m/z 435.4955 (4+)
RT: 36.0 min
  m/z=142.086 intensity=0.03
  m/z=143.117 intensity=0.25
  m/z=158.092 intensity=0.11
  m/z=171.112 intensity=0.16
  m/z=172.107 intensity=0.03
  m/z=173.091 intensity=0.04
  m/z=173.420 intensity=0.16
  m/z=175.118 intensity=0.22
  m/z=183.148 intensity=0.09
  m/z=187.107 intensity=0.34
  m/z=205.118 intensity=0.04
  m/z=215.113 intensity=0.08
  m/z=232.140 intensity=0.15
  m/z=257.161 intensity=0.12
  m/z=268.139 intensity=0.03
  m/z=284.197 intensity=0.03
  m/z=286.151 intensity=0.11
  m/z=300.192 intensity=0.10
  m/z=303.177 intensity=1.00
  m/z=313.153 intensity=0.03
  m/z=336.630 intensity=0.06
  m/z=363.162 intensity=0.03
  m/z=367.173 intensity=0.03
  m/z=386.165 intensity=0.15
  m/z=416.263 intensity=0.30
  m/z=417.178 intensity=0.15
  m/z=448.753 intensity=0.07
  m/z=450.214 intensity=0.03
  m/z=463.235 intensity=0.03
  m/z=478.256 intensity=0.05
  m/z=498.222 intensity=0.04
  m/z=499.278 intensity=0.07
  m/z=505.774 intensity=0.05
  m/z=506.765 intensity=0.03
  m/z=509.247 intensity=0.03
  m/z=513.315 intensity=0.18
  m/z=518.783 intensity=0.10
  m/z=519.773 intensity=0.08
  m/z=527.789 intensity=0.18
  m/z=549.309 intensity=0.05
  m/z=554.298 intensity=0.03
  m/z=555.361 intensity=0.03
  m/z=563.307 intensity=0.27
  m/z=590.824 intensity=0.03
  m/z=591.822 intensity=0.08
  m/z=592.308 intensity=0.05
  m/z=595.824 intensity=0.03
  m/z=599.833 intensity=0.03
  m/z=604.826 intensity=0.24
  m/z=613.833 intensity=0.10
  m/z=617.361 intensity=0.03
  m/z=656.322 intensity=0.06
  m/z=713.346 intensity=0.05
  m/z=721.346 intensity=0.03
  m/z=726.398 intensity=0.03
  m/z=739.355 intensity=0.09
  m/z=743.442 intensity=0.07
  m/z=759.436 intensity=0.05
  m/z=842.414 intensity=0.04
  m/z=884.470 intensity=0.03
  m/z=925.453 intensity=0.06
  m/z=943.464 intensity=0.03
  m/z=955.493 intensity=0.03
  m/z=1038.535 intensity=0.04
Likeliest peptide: AVLK(cm)FAAHTGATPIAGR
Confidence in the match: 0.70
Observed mass: 1737.953 Da
Marked peaks:
* 175.118 = y1
* 232.140 = y2
* 303.177 = y3
* 416.263 = y4
* 513.315 = y5
* 257.161 = y5^2
* 171.112 = b2
* 284.197 = b3
* 617.361 = b5
* 759.436 = b7
* 448.753 = b8^2
* 499.278 = b9^2
* 527.789 = b10^2
* 563.307 = b11^2
* 613.833 = b12^2
* 158.092 = y1-17
* 215.113 = y2-17
* 286.151 = y3-17
* 518.783 = b10-18^2
* 554.298 = b11-18^2
* 604.826 = b12-18^2
* 143.117 = a2
* 173.091 = AT internal
* 300.192 = LK(cm) internal
* 367.173 = AHTG internal

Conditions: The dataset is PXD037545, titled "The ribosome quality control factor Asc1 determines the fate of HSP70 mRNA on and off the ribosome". Sample: Saccharomyces cerevisiae. Recorded for this sample: strain: BY4741; material: cell lysate; genotype: Asc1-3xFLAG tagged; treatment: heat shock 42°C; time: 1 h; medium: YPD; extract: anti-FLAG immunoprecipitation. For digestion, trypsin was used. Measured on Orbitrap Fusion.